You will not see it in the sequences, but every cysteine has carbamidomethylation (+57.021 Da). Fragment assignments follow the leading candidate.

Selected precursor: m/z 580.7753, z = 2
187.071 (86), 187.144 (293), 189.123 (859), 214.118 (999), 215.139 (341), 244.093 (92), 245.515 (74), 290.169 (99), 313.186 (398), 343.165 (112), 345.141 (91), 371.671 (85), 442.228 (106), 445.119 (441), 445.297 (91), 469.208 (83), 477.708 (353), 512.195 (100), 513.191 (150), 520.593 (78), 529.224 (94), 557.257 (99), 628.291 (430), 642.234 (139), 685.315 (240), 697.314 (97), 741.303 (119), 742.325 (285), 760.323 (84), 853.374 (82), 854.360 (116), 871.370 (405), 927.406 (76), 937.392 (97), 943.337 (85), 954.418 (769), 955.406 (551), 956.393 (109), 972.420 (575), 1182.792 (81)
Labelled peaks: y2 +LG at 189.123 | y3 +T at 290.169 | b2 +VN at 214.118 | b3 +V at 313.186 | b4 +E at 442.228 | b5 +D at 557.257 | b6 +A at 628.291 | b7 +G at 685.315 | b8 +G at 742.325 | b9 +E at 871.370 | b10 +T at 972.420 | b9-H2O at 853.374 | b9-NH3 at 854.360 | b10-H2O at 954.418 | b10-NH3 at 955.406 | DA internal at 187.071 | TL-CO internal at 187.144 | TL internal at 215.139 | DAG internal at 244.093 | GGET internal at 345.141
Best candidate: VNVEDAGGETLG - 0.99
Modified residues: none
Formula: C47H77N13O21
Precursor error: +0.3 ppm
Explained intensity: 73%
Cleavages seen: 9 of 11
Peptide ends: one end was not made by the enzyme
Order not shown by the fragments: V1-N2, L11-G12

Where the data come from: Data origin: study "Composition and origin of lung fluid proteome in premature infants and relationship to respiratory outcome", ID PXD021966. The biological source of the sample is Homo sapiens. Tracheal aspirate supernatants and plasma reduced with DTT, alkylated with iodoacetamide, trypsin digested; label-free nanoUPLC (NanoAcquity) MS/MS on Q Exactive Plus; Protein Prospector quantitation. Conditions of this sample: material: tracheal aspirate; clinical group: intubated premature infant with lung injury. Enzymatic digestion was performed using trypsin. Peptide fragmentation: HCD.